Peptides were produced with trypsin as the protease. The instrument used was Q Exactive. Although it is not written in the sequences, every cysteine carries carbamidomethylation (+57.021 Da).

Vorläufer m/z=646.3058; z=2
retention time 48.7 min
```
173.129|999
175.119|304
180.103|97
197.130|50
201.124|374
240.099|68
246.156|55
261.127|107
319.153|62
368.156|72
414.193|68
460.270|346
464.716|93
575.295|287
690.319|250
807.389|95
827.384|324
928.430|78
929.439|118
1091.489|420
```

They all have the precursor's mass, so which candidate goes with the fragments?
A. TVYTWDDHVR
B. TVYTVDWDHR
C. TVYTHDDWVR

C
Matching b and y ions: 7 for A, 7 for B and 10 for C.

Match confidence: confident, 99%
Assigned peaks:
y1	175.119
y3	460.270
y4	575.295
y5	690.319
y6	827.384
y6^2	414.193
y7	928.430
y7^2	464.716
y8	1091.489
b2	201.124
a2	173.129